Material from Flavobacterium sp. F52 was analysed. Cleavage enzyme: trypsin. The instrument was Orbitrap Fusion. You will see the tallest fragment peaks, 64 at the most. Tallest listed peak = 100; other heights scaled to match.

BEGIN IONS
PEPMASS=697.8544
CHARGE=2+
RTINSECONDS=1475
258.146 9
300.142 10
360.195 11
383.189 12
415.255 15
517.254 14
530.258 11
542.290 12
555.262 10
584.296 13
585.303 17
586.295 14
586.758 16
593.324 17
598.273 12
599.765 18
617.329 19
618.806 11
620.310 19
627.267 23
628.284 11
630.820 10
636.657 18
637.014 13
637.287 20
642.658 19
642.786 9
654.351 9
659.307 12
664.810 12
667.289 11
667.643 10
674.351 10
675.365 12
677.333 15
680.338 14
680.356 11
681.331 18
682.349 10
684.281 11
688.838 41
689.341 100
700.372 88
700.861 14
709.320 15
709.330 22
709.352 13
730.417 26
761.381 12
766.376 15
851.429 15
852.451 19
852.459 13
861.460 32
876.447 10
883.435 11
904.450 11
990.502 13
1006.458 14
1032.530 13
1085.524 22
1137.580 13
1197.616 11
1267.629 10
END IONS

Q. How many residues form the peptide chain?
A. Residues: 11.

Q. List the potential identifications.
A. KEFEMQNVITR
Estimated confidence: 99%

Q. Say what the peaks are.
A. 258.146 is b2; 689.341 is precursor-NH3^2; 730.417 is y6; 861.460 is y7; 990.502 is y8; 1006.458 is b8; 1137.580 is y9

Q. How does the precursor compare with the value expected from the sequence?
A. We calculate m/z 697.8585, so the error is -5.8 ppm.

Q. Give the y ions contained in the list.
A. y6, y7, y8 and y9.

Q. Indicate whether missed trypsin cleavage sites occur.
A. n = 1; after K1.

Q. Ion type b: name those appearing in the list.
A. b2 and b8.